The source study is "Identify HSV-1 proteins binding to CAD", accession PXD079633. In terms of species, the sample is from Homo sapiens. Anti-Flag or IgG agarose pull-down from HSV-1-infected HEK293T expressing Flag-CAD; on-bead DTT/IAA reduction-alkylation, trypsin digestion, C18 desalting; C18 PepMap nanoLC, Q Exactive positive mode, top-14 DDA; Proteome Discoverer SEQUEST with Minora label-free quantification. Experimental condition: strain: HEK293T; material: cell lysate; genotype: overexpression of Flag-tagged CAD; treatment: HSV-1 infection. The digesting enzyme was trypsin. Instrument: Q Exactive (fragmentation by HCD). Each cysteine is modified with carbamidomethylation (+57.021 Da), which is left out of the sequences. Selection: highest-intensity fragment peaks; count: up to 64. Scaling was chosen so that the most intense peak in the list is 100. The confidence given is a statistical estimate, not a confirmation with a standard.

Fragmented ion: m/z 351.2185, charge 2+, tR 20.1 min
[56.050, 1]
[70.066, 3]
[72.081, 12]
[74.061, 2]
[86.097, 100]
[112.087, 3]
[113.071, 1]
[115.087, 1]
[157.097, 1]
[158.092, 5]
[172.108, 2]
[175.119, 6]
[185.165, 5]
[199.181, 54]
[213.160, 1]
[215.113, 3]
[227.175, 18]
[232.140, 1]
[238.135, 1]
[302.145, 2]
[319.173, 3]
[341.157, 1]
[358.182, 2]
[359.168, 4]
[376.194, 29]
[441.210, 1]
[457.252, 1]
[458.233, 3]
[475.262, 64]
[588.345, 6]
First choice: LLVGSGR (near certain)
Molecular formula: C30H56N10O9 | Intensity explained: 96% | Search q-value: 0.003 | Taxon: Homo sapiens | Stretches of unproven order: none
Identified fragments: 175.119: y_1 | 232.140: y_2 | 319.173: y_3 | 376.194: y_4 | 475.262: y_5 | 238.135: y_5++ | 588.345: y_6 | 227.175: b_2 | 158.092: y_1-NH3 | 215.113: y_2-NH3 | 302.145: y_3-NH3 | 358.182: y_4-H2O | 359.168: y_4-NH3 | 457.252: y_5-H2O | 458.233: y_5-NH3 | 199.181: a_2 | 157.097: internal-VG | 185.165: internal-LV-CO | 213.160: internal-LV | 72.081: V immonium | 86.097: L/I immonium | 112.087: R-NH3 immonium